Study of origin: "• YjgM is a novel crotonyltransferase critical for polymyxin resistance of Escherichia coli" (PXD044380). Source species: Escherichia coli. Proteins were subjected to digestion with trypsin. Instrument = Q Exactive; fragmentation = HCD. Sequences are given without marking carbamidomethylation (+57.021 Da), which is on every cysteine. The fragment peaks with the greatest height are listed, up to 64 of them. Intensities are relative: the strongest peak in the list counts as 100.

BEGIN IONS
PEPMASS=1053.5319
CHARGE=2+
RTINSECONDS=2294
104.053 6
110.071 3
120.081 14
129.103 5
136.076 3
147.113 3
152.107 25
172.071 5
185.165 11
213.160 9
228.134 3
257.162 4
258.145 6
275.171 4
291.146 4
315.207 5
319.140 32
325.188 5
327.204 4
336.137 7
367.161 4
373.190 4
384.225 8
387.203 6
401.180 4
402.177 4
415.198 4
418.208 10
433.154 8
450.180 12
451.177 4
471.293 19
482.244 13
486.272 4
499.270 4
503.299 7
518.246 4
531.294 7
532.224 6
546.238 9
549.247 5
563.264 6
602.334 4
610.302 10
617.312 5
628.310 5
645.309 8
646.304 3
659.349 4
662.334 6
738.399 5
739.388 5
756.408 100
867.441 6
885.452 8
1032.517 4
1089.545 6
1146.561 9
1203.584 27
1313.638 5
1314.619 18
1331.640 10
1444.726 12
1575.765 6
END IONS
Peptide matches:
1. VINGFMIQGGGFEPGMK(+68.03)QK: 0.99
Elemental formula: C95H148N24O26S2 | Precursor error: +2.6 ppm | Intensity explained: 76% | Backbone bonds with an ion: 17 of 18 | Protein's organism: Escherichia coli | Neutral mass: 2105.049 Da
Peaks accounted for: 147.113 y(1), 275.171 y(2), 471.293 y(3), 602.334 y(4), 659.349 y(5), 756.408 y(6), 885.452 y(7), 1032.517 y(8), 1089.545 y(9), 1146.561 y(10), 1203.584 y(11), 1331.640 y(12), 1444.726 y(13), 1575.765 y(14), 213.160 b(2), 327.204 b(3), 384.225 b(4), 531.294 b(5), 662.334 b(6), 129.103 y(1)-H2O, 257.162 y(2)-H2O, 258.145 y(2)-NH3, 739.388 y(6)-NH3, 867.441 y(7)-H2O, 1313.638 y(12)-H2O, 1314.619 y(12)-NH3, 645.309 b(6)-NH3, 185.165 a(2), 503.299 a(5), 172.071 internal NG, 228.134 internal IN, 319.140 internal NGF, 325.188 internal K(+68.03)Q, 336.137 internal GFM, 373.190 internal MIQ, 450.180 internal NGFM, 482.244 internal PGMK(+68.03), 610.302 internal PGMK(+68.03)Q, 104.053 immonium M, 120.081 immonium F